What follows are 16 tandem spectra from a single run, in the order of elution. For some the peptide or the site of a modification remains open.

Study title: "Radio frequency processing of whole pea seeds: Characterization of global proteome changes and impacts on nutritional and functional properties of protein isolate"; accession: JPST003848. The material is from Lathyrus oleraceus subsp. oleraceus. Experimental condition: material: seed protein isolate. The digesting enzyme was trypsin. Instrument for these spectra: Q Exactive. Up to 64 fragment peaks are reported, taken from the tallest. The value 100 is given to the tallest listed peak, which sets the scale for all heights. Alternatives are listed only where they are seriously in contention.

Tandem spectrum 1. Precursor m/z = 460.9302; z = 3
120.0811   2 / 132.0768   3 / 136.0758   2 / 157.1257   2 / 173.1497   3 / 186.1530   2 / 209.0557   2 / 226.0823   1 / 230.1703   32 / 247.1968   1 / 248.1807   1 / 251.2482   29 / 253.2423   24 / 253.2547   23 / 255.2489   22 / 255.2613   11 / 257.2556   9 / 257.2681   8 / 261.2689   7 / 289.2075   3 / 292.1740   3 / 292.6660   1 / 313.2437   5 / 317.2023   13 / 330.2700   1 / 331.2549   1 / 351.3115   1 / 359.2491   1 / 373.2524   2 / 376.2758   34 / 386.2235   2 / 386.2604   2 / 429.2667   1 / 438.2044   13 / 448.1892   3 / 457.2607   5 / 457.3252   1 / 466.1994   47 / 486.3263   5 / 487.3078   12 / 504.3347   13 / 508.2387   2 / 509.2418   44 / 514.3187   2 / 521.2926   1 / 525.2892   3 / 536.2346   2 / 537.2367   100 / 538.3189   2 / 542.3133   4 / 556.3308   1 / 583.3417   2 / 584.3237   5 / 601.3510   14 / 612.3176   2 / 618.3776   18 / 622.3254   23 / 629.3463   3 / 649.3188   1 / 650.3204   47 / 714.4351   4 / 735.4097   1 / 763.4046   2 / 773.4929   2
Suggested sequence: [+229.1629]-SC[+45.9877]ALINQK[+229.1629]
P(correct): 90%
Peak assignments:
230.1703	cleaved tag
289.2075	a1
317.2023	b1
359.2491	y1-NH3
376.2758	y1
438.2044	a2
448.1892	b2-H2O
466.1994	b2
486.3263	y2-H2O
487.3078	y2-NH3
504.3347	y2
509.2418	a3
537.2367	b3
601.3510	y3-NH3
618.3776	y3
622.3254	a4
650.3204	b4
714.4351	y4-NH3
735.4097	a5
763.4046	b5

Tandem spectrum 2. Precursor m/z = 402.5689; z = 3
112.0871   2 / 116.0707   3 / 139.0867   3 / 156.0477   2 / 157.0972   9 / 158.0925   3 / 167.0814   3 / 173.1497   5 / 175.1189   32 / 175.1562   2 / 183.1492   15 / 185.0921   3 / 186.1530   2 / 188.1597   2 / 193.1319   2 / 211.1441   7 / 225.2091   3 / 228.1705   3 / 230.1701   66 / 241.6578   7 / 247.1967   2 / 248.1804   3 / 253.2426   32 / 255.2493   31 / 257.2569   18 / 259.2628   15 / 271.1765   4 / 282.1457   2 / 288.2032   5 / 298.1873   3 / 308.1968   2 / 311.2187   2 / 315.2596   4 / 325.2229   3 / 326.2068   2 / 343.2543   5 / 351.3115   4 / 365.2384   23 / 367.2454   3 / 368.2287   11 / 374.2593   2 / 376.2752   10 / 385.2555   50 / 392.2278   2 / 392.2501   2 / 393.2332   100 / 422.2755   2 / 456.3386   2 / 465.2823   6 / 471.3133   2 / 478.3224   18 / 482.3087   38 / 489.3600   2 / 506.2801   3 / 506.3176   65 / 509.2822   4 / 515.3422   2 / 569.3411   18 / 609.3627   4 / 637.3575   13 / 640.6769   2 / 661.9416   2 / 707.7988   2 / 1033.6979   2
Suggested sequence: [TMT6plex]-YLMSPPIR
P(correct): 99%
Peak assignments:
112.0871	imm R-NH3
157.0972	int(SP-CO)
158.0925	y1-NH3
167.0814	int(SP-H2O)
175.1189	y1
183.1492	int(PI-CO)
185.0921	int(SP)
193.1319	y3^2
211.1441	int(PI)
230.1701	cleaved tag
241.6578	y4^2
271.1765	y2-NH3
282.1457	int(SPP)
288.2032	y2
308.1968	int(PPI)
365.2384	a1
367.2454	y3-H2O
368.2287	y3-NH3
385.2555	y3
393.2332	b1
465.2823	y4-NH3
478.3224	a2
482.3087	y4
506.3176	b2
569.3411	y5
609.3627	a3
637.3575	b3

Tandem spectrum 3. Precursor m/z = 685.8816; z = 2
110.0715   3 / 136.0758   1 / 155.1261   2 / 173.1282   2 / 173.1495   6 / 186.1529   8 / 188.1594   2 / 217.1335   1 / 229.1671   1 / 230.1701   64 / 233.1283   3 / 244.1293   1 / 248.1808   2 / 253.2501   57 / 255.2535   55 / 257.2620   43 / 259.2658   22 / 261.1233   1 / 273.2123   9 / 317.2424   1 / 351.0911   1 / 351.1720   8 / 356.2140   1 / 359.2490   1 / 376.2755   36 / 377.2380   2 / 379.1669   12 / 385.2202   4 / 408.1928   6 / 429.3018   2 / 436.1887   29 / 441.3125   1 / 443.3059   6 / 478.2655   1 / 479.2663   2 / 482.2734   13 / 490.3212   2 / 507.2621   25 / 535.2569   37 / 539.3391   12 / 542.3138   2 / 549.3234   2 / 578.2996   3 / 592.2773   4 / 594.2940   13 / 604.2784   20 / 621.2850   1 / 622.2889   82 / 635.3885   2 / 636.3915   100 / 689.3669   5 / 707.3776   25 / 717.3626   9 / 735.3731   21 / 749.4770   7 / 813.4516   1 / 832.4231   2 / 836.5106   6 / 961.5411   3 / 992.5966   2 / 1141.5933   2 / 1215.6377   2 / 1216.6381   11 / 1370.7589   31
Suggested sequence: [+229.1629]-C[+45.9877]GVSIPYK[+229.1629]
P(correct): 90%
Peak assignments:
136.0758	imm Y
230.1701	cleaved tag
233.1283	int(PY-CO)
244.1293	int(GVS)
261.1233	int(PY)
351.1720	a1
359.2490	y1-NH3
376.2755	y1
379.1669	b1
408.1928	a2
436.1887	b2
507.2621	a3
535.2569	b3
539.3391	y2
594.2940	a4
604.2784	b4-H2O
622.2889	b4
636.3915	y3
707.3776	a5
717.3626	b5-H2O
735.3731	b5
749.4770	y4
832.4231	b6
836.5106	y5
992.5966	y7
1370.7589	p

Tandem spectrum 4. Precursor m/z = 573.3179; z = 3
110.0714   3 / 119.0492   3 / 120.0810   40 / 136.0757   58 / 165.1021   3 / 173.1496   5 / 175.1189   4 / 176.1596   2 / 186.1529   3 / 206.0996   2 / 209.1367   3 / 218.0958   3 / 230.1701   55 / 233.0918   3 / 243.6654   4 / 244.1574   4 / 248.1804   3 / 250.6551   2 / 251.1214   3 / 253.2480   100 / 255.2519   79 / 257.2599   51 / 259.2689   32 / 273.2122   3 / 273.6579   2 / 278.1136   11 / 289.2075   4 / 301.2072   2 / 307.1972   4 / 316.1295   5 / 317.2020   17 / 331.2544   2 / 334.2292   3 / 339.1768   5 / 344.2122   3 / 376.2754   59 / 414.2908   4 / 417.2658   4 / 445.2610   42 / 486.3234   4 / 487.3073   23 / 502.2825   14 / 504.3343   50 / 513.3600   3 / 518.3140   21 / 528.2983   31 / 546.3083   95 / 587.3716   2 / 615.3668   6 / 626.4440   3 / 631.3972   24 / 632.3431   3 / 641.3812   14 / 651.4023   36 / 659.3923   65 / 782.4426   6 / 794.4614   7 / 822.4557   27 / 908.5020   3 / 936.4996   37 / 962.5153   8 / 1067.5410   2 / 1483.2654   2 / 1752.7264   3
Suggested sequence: [TMT6plex]-SQTIYNMFQK[TMT6plex]
P(correct): 99%
Peak assignments:
120.0810	imm F
136.0757	imm Y
230.1701	cleaved tag
244.1574	y2-NH3^2
278.1136	int(YN)
289.2075	a1
317.2020	b1
376.2754	y1
417.2658	a2
445.2610	b2
486.3234	y2-H2O
487.3073	y2-NH3
504.3343	y2
518.3140	a3
528.2983	b3-H2O
546.3083	b3
631.3972	a4
641.3812	b4-H2O
651.4023	y3
659.3923	b4
782.4426	y4
794.4614	a5
822.4557	b5
908.5020	a6
936.4996	b6
1067.5410	b7

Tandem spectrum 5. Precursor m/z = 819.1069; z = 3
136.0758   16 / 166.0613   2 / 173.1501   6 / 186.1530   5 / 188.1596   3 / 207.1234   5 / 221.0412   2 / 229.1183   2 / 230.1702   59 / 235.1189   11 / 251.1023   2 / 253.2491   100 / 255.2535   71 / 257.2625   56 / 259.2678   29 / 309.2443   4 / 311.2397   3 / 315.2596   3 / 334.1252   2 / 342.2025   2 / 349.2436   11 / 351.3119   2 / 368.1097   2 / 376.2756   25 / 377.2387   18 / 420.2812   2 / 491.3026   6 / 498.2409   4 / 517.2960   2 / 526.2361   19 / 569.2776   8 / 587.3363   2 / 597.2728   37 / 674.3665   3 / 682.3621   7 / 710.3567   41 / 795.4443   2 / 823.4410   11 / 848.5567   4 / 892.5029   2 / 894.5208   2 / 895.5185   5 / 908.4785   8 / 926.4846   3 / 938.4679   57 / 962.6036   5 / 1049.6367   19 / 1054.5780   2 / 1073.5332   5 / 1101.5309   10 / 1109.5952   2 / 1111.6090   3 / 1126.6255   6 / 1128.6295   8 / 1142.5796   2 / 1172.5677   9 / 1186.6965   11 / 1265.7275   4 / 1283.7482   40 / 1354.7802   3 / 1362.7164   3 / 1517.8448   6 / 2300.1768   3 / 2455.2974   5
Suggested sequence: [+229.1629]-FC[+45.9877]ALIDYAPHSNK[+229.1629]DK[+229.1629]
P(correct): 90%
Peak assignments:
136.0758	imm Y
207.1234	int(PH-CO)
221.0412	int(C[+45.9877]A)
229.1183	int(ID)
230.1702	cleaved tag
235.1189	int(PH)
334.1252	int(C[+45.9877]AL)
342.2025	int(LID)
349.2436	a1
376.2756	y1
377.2387	b1
491.3026	y2
498.2409	a2
526.2361	b2
569.2776	a3
587.3363	int(NK[+229.1629]D)
597.2728	b3
674.3665	int(SNK[+229.1629]D)
682.3621	a4
710.3567	b4
795.4443	a5
823.4410	b5
848.5567	y3
908.4785	int(PHSNK[+229.1629]D)
938.4679	b6
962.6036	y4
1049.6367	y5
1073.5332	a7
1101.5309	b7
1172.5677	b8
1186.6965	y6
1265.7275	y7-H2O
1283.7482	y7
1354.7802	y8
1517.8448	y9
2455.2974	p

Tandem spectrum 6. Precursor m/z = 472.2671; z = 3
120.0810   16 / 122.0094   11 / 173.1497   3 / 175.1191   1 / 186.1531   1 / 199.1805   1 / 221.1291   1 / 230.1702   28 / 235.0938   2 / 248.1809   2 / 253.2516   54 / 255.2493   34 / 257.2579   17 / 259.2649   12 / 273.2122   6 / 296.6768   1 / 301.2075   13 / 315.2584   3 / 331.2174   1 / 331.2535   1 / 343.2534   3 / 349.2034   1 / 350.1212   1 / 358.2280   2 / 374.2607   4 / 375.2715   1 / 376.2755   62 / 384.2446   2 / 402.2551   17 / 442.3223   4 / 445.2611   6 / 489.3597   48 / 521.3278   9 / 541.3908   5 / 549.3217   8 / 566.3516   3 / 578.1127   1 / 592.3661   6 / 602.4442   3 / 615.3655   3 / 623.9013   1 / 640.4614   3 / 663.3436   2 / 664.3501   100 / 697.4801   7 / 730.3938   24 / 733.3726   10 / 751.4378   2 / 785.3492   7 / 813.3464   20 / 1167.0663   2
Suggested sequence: [+229.1629]-ATFDC[+45.9877]LLK[+229.1629]
P(correct): 90%
Peak assignments:
120.0810	imm F
230.1702	cleaved tag
273.2122	a1
301.2075	b1
374.2607	a2
376.2755	y1
384.2446	b2-H2O
402.2551	b2
489.3597	y2
521.3278	a3
549.3217	b3
602.4442	y3
664.3501	b4
751.4378	y4
785.3492	a5
813.3464	b5

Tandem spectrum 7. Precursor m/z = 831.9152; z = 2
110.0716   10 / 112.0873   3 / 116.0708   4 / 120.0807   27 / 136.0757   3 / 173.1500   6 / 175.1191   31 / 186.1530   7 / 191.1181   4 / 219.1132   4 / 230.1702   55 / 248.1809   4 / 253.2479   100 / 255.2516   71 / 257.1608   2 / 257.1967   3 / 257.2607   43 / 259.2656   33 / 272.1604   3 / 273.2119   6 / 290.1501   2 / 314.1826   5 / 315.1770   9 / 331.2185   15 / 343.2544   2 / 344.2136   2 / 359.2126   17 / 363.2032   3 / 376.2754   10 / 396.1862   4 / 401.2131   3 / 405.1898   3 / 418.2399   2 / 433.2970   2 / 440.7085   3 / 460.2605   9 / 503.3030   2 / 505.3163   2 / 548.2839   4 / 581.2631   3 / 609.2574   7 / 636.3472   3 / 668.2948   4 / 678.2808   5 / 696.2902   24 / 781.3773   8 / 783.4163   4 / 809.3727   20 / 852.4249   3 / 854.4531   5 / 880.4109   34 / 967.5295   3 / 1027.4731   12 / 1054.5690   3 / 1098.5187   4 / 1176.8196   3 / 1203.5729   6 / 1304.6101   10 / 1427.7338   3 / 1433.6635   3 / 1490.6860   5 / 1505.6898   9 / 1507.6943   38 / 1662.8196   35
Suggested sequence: [+229.1629]-ETC[+45.9877]SIAFAFSGVR
P(correct): 90%
Peak assignments:
112.0873	imm R-NH3
120.0807	imm F
175.1191	y1
230.1702	cleaved tag
257.1608	y2-NH3
272.1604	int(SIA)
290.1501	int(AFA)
314.1826	y3-NH3
331.2185	a1
359.2126	b1
401.2131	y4-NH3
418.2399	y4
460.2605	b2
548.2839	y5-NH3
581.2631	a3
609.2574	b3
636.3472	y6
668.2948	a4
678.2808	b4-H2O
696.2902	b4
781.3773	a5
783.4163	y7
809.3727	b5
854.4531	y8
880.4109	b6
967.5295	y9
1027.4731	b7
1054.5690	y10
1098.5187	b8
1203.5729	y11
1304.6101	y12
1662.8196	p

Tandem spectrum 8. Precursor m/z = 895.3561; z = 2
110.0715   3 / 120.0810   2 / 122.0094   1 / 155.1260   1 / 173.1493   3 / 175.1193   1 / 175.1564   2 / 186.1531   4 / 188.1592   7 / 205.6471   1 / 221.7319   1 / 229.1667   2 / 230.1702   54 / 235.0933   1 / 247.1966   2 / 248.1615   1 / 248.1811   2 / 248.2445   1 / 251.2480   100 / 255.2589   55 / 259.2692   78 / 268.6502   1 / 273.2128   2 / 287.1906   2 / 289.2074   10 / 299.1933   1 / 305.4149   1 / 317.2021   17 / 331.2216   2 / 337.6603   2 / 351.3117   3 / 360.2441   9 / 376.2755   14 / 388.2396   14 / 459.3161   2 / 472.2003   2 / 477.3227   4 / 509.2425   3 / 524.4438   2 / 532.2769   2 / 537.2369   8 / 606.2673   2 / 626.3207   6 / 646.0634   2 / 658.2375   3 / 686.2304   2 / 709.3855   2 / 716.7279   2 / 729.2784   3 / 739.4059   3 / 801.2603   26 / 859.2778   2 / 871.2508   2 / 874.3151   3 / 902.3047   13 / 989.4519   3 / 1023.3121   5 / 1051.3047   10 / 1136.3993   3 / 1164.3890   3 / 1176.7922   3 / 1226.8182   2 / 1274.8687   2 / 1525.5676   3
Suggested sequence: [+229.1629]-SAC[+45.9877]C[+45.9877]DTC[+45.9877]LC[+45.9877]TK[+229.1629]
P(correct): 90%
Peak assignments:
230.1702	cleaved tag
289.2074	a1
317.2021	b1
360.2441	a2
376.2755	y1
388.2396	b2
459.3161	y2-H2O
477.3227	y2
509.2425	a3
537.2369	b3
626.3207	y3
658.2375	a4
686.2304	b4
739.4059	y4
801.2603	b5
874.3151	a6
902.3047	b6
989.4519	y6
1023.3121	a7
1051.3047	b7
1136.3993	a8
1164.3890	b8

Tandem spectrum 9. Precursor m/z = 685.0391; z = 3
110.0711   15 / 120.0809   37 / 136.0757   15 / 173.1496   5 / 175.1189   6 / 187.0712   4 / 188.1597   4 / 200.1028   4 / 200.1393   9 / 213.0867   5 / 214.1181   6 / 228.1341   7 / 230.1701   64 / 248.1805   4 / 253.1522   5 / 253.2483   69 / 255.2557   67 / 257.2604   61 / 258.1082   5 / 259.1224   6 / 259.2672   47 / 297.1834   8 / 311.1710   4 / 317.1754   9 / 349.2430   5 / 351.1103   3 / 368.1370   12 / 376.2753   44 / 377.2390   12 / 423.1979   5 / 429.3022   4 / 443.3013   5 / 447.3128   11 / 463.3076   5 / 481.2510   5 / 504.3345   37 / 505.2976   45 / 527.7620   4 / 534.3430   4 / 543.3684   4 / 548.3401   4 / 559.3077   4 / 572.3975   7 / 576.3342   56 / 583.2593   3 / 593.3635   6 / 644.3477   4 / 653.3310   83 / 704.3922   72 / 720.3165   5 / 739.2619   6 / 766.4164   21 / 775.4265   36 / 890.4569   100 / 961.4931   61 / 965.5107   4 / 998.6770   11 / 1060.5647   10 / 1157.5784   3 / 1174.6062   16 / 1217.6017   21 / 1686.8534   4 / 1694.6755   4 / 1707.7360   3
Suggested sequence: [+229.1629]-FQAQADAVNLIC[+45.9877]GAK[+229.1629]
P(correct): 90%
Peak assignments:
120.0809	imm F
187.0712	int(AD)
200.1028	int(QA)
200.1393	int(NL-CO)
214.1181	int(VN)
228.1341	int(NL)
230.1701	cleaved tag
258.1082	int(ADA)
349.2430	a1
376.2753	y1
377.2390	b1
429.3022	y2-H2O
447.3128	y2
504.3345	y3
505.2976	b2
548.3401	a3
559.3077	b3-NH3
576.3342	b3
653.3310	y4
704.3922	b4
766.4164	y5
775.4265	b5
890.4569	b6
961.4931	b7
1060.5647	b8
1157.5784	b9-NH3
1174.6062	b9

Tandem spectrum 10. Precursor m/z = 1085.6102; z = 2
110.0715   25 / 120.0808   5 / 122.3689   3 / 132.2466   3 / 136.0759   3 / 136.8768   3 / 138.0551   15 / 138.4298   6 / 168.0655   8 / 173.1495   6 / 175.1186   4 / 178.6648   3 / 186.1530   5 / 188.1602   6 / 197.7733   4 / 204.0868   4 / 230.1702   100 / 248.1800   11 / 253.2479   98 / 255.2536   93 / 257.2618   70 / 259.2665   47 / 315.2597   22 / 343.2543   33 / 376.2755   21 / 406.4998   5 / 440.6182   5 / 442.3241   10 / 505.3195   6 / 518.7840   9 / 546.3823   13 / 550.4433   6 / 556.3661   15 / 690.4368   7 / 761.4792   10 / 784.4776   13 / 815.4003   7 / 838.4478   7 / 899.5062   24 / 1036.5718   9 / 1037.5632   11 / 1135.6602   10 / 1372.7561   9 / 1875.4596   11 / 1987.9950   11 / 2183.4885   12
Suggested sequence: [+229.1629]-IVNLDDHIALAC[+45.9877]AGLK[+229.1629]
P(correct): 90%
Peak assignments:
110.0715	imm H
230.1702	cleaved tag
315.2597	a1
343.2543	b1
376.2755	y1
442.3241	b2
546.3823	y3
556.3661	b3
784.4776	b5
899.5062	b6
1036.5718	b7

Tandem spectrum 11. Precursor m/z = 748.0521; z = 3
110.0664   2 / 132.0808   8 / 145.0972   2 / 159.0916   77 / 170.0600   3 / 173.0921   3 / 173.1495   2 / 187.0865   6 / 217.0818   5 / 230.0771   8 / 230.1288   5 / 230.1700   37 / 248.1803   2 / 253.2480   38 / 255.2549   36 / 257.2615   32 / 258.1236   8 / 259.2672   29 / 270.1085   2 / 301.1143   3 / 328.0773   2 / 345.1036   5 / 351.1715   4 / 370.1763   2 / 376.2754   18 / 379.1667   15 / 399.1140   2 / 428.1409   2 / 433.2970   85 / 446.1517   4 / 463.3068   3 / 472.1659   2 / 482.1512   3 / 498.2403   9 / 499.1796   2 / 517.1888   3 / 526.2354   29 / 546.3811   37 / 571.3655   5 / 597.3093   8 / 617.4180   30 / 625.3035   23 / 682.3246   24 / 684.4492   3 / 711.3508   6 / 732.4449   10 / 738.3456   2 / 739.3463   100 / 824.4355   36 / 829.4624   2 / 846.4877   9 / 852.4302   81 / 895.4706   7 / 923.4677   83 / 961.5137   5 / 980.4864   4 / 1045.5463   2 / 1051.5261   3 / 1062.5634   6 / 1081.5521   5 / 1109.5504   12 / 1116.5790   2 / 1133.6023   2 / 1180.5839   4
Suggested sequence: [+229.1629]-C[+45.9877]FVGGLAWATDNDALGK[+229.1629]
P(correct): 90%
Peak assignments:
145.0972	int(AT-CO)
159.0916	imm W
173.0921	int(AT)
217.0818	int(TD)
230.0771	int(DN)
230.1288	int(AW-CO)
230.1700	cleaved tag
258.1236	int(AW)
301.1143	int(NDA)
345.1036	int(DND)
351.1715	a1
376.2754	y1
379.1667	b1
433.2970	y2
446.1517	int(TDND)
498.2403	a2
526.2354	b2
546.3811	y3
597.3093	a3
617.4180	y4
625.3035	b3
682.3246	b4
711.3508	a5
732.4449	y5
739.3463	b5
824.4355	a6
829.4624	y6-NH3
846.4877	y6
852.4302	b6
895.4706	a7
923.4677	b7
961.5137	y7
1062.5634	y8
1081.5521	a8
1109.5504	b8
1116.5790	y9-NH3
1133.6023	y9
1180.5839	b9

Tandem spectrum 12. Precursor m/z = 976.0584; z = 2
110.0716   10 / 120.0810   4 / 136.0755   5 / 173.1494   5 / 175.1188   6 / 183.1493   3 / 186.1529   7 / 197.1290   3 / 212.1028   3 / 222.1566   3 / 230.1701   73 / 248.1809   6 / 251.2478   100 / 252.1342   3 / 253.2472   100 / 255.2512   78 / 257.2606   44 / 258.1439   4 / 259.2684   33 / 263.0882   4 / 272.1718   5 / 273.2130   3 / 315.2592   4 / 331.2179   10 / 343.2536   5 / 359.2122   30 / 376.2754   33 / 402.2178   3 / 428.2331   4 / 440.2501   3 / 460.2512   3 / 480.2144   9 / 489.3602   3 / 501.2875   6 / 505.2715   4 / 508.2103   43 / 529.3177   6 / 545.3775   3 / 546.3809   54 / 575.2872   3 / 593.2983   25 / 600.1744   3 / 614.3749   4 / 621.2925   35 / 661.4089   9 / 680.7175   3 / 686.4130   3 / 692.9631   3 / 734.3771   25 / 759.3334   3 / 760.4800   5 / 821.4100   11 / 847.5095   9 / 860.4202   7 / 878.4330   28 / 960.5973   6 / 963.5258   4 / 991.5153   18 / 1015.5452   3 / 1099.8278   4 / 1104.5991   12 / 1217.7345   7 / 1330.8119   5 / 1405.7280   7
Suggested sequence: [+229.1629]-EC[+45.9877]ILSGLLSVDGLK[+229.1629]
P(correct): 90%
Peak assignments:
230.1701	cleaved tag
258.1439	int(LSG)
263.0882	int(C[+45.9877]I)
331.2179	a1
359.2122	b1
376.2754	y1
480.2144	a2
489.3602	y2
508.2103	b2
546.3809	y3
593.2983	a3
621.2925	b3
661.4089	y4
734.3771	b4
760.4800	y5
821.4100	b5
847.5095	y6
860.4202	b6-H2O
878.4330	b6
960.5973	y7
963.5258	a7
991.5153	b7
1104.5991	b8
1217.7345	y10
1330.8119	y11
1405.7280	b11

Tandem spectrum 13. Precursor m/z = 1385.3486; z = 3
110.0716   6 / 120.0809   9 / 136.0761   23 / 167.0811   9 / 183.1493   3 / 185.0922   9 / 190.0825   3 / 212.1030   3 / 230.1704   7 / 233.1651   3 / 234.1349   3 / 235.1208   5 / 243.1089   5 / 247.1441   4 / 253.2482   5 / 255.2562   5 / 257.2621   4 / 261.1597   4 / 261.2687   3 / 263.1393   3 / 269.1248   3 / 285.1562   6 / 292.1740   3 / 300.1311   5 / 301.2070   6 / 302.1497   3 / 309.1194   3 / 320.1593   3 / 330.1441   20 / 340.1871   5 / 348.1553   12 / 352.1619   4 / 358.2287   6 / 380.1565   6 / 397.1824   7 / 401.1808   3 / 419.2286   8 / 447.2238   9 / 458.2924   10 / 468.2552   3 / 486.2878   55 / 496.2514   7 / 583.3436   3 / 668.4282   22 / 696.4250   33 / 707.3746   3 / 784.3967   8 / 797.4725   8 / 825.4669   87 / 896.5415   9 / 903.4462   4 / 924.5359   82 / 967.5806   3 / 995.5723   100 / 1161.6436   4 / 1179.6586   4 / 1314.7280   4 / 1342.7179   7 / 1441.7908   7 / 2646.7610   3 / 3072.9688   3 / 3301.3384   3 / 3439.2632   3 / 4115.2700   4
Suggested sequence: [+229.1629]-AGQPIEVAPSYVFLASNQC[+45.9877]SSYFTGQVLHPNGGAVVNG
P(correct): 90%
Peak assignments:
110.0716	imm H
120.0809	imm F
136.0761	imm Y
167.0811	int(PS-H2O)
185.0922	int(PS)
190.0825	y2
212.1030	int(PN)
230.1704	cleaved tag
233.1651	int(FL-CO)
235.1208	int(HP)
243.1089	int(NQ)
247.1441	int(VF)
261.1597	int(FL)
263.1393	int(YV)
269.1248	int(PNG)
285.1562	int(GQV)
300.1311	int(NGGA)
301.2070	b1
330.1441	int(PSY-H2O)
340.1871	int(PIE)
348.1553	int(PSY)
358.2287	b2
397.1824	int(PNGGA)
401.1808	int(ASNQ)
419.2286	int(FLAS)
447.2238	int(PSYV)
458.2924	a3
486.2878	b3
496.2514	int(PNGGAV)
583.3436	b4
668.4282	a5
696.4250	b5
707.3746	int(PSYVFL)
784.3967	y9
797.4725	a6
825.4669	b6
896.5415	a7
924.5359	b7
967.5806	a8
995.5723	b8
1161.6436	b10-H2O
1179.6586	b10
1314.7280	a11
1342.7179	b11
1441.7908	b12

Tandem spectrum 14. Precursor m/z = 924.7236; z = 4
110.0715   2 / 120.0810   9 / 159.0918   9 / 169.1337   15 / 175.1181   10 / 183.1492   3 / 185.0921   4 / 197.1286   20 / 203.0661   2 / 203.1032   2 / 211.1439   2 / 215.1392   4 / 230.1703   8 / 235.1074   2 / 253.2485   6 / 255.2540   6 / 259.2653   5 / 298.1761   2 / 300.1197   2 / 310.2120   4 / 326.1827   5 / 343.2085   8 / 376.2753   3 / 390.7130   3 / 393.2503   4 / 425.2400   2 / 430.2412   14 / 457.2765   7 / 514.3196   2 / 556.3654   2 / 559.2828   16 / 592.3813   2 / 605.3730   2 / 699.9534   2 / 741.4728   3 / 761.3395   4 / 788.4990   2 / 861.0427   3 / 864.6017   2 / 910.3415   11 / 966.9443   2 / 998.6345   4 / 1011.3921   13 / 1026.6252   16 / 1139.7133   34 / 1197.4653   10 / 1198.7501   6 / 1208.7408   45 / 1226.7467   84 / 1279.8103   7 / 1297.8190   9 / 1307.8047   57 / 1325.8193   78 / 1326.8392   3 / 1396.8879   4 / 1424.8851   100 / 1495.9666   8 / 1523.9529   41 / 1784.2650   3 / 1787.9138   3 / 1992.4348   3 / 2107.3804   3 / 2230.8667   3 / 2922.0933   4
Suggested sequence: [+229.1629]-YRPAVPILSVVVPVLTTDSFDWTC[+45.9877]SDESPAR
P(correct): 90%
Peak assignments:
120.0810	imm F
159.0918	imm W
169.1337	int(VP-CO)
175.1181	y1
183.1492	int(PI-CO)
185.0921	int(SP)
197.1286	int(VP)
203.0661	int(DS)
203.1032	int(TT)
211.1439	int(PI)
215.1392	int(LT)
230.1703	cleaved tag
235.1074	int(SF)
310.2120	int(VPI)
326.1827	y3-NH3
343.2085	y3
430.2412	y4
457.2765	b6^2
559.2828	y5
761.3395	y7
910.3415	y8
998.6345	a7
1011.3921	y9
1026.6252	b7
1139.7133	b8
1197.4653	y10
1198.7501	a9
1208.7408	b9-H2O
1226.7467	b9
1297.8190	a10
1307.8047	b10-H2O
1325.8193	b10
1396.8879	a11
1424.8851	b11
1523.9529	b12

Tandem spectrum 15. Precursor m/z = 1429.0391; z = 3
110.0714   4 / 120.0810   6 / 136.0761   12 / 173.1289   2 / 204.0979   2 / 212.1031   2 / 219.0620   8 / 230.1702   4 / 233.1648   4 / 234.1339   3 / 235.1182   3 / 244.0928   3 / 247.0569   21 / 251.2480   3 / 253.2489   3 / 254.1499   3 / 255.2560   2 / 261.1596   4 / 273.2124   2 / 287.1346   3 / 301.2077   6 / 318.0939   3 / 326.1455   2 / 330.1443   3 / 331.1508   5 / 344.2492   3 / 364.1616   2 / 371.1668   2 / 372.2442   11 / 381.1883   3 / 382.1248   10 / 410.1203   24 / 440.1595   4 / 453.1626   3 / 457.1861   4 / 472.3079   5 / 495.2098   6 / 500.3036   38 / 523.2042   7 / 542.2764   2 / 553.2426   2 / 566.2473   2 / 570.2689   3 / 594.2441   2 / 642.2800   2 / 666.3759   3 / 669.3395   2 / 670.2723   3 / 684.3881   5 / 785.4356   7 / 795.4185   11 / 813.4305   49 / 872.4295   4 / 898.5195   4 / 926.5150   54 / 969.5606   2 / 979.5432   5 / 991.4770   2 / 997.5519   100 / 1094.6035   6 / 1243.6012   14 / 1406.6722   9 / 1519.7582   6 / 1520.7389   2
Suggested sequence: [+229.1629]-AAQPSEIAPC[+45.9877]YLFLASLQDSSYFTGQVLHPNGGMIVNA
P(correct): 90%
Peak assignments:
110.0714	imm H
120.0810	imm F
136.0761	imm Y
204.0979	y2
212.1031	int(PN)
219.0620	int(PC[+45.9877]-CO)
230.1702	cleaved tag
233.1648	int(LF-CO)
235.1182	int(HP)
244.0928	int(QD)
247.0569	int(PC[+45.9877])
261.1596	int(LF)
273.2124	a1
287.1346	int(TGQ)
301.2077	b1
318.0939	int(APC[+45.9877])
326.1455	int(PNGG)
344.2492	a2
372.2442	b2
410.1203	int(PC[+45.9877]Y)
453.1626	int(DSSY)
457.1861	int(PNGGM)
472.3079	a3
500.3036	b3
523.2042	int(PC[+45.9877]YL)
570.2689	int(PNGGMI)
666.3759	b5-H2O
670.2723	int(PC[+45.9877]YLF)
684.3881	b5
785.4356	a6
795.4185	b6-H2O
813.4305	b6
872.4295	y9
898.5195	a7
926.5150	b7
969.5606	a8
979.5432	b8-H2O
997.5519	b8
1094.6035	b9
1243.6012	b10
1406.6722	b11
1519.7582	b12

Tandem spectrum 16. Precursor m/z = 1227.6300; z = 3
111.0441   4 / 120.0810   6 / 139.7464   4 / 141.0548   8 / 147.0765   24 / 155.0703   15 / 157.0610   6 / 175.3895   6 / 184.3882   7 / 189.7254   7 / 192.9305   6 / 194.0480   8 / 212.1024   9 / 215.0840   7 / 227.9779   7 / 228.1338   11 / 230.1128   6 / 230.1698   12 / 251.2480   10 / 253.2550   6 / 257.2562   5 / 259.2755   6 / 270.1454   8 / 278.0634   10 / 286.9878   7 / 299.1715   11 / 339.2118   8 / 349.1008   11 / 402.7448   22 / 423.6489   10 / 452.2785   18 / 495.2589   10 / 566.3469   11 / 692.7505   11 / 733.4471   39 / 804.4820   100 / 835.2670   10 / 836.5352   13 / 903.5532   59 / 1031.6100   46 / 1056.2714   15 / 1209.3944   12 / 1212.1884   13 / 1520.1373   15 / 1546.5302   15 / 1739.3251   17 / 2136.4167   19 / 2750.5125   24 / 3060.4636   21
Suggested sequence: [+229.1629]-AIFTAAVQVISSSSGQAVLDAQASDIEAC[+45.9877]QALLQ
P(correct): 60%
Peak assignments:
120.0810	imm F
147.0765	y1
230.1698	cleaved tag
299.1715	int(AVQ)
349.1008	int(AC[+45.9877]Q)
733.4471	b5
804.4820	b6
903.5532	b7
1031.6100	b8